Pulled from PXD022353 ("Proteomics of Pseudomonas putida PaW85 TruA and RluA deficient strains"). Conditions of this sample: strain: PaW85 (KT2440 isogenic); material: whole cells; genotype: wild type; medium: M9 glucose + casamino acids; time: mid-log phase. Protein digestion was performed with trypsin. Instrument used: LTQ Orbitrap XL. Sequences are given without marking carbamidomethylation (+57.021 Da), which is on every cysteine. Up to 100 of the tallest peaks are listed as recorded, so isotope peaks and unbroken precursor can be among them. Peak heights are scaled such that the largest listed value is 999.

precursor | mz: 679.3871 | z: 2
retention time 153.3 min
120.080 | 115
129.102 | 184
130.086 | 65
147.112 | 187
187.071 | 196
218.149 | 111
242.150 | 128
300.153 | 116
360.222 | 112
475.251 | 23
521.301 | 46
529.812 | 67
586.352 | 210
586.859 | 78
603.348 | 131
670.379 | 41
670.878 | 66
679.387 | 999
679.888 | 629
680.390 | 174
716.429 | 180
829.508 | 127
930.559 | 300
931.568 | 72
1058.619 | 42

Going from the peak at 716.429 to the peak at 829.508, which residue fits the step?
The gap is 113.079, which matches leucine or isoleucine (L/I), residue mass 113.084.

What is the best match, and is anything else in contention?
GELQTLIKDAAAK (99%)

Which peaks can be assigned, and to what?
[(147.112, "y(1)"), (218.149, "y(2)"), (360.222, "y(4)"), (475.251, "y(5)"), (603.348, "y(6)"), (716.429, "y(7)"), (829.508, "y(8)"), (930.559, "y(9)"), (1058.619, "y(10)"), (529.812, "y(10)++"), (586.352, "y(11)++"), (187.071, "b(2)"), (300.153, "b(3)"), (129.102, "y(1)-H2O"), (130.086, "y(1)-NH3"), (521.301, "y(10)-NH3++"), (670.379, "prec-H2O++"), (670.878, "prec-NH3++"), (679.387, "prec++"), (242.150, "int LQ"), (586.859, "y(11)++ 13C"), (679.888, "prec++ 13C"), (680.390, "prec++ 13C2"), (931.568, "y(9) 13C")]